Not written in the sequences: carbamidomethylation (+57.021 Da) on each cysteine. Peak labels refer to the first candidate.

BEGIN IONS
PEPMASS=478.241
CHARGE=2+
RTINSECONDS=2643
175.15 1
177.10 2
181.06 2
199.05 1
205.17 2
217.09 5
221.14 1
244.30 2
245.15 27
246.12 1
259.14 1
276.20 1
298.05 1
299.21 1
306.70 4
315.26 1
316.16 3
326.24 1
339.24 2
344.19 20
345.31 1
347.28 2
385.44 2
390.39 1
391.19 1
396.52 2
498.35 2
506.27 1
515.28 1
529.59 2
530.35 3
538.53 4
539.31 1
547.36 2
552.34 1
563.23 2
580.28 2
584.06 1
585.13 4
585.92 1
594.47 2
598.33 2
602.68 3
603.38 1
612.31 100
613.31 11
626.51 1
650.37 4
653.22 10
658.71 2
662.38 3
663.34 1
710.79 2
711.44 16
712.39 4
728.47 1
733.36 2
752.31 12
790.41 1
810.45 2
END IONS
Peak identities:
- 217.09: a2
- 244.30: y2
- 245.15: b2
- 306.70: y6 2+
- 316.16: a3
- 344.19: b3
- 612.31: y6
- 613.31: y6 M+1
- 711.44: y7
- 712.39: b7
Candidates:
- DEVPAEAPK: 0.99
Modified residues: none | Formula: C41H66N10O16 | Monoisotopic mass: 954.4658 Da | Source protein: Translation initiation factor IF-2 (infB, Q6MMS6) | Protein's organism: Bdellovibrio bacteriovorus | Neutral mass: 954.467 Da | Residues whose order the peaks leave open: D1-E2, P4-A7, P8-K9

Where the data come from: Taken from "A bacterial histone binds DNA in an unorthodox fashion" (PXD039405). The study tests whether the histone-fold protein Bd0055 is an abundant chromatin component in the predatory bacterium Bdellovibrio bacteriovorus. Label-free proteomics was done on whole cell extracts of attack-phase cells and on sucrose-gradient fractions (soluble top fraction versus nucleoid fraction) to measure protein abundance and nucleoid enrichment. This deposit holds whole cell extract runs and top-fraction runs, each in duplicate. Conditions of this sample: organism: Bdellovibrio bacteriovorus; material: cells; extract: sucrose gradient top fraction (soluble cytosolic proteins); method: LTQ Orbitrap Velos, CID, 120 min stepped gradient. Proteolytic enzyme: trypsin. Fragmentation | CID. Fragments were measured at unit resolution, so match them within 0.5 m/z.